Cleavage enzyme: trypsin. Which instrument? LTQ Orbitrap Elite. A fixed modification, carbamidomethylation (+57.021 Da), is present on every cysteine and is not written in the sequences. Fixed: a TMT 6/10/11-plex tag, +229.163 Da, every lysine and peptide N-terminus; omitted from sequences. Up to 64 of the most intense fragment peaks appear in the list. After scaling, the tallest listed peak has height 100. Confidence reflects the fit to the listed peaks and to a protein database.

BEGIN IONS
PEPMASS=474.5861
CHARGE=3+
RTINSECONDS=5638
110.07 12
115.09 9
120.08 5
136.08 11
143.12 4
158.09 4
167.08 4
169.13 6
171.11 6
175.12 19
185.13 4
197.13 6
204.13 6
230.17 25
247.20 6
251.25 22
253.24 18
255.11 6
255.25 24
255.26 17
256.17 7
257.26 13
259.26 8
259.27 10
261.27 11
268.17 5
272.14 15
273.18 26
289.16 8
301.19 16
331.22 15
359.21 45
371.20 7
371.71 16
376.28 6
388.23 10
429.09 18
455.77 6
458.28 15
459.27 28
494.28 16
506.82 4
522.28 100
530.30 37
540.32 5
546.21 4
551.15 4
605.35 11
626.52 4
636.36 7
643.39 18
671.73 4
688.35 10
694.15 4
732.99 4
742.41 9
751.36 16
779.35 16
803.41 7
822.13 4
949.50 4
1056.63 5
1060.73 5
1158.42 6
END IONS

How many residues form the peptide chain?
Residue count: 10.

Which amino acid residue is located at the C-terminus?
Arginine (R)

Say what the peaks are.
175.12 [y1 +R]; 289.16 [y2 +N]; 388.23 [y3 +V]; 459.27 [y4 +A]; 530.30 [y5 +A]; 643.39 [y6 +L]; 803.41 [y7 +C]; 359.21 [b1 +E]; 522.28 [b2 +Y]; 779.35 [b4 +PC]; 158.09 [y1-NH3]; 272.14 [y2-NH3]; 371.20 [y3-NH3]; 331.22 [a1]; 494.28 [a2]; 751.36 [a4]; 143.12 [internal AV-CO]; 171.11 [internal AV]; 185.13 [internal LA]; 256.17 [internal LAA]; 136.08 [immonium Y]; 230.17 [intact tag]

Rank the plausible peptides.
EYPCLAAVNR
Estimated confidence: near certain, 99%

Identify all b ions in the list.
b1, b2 and b4.

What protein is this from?
Zgc:152830 (A0A3Q2CDE8), residues 223 to 232 (other genes whose proteins hold it: 1).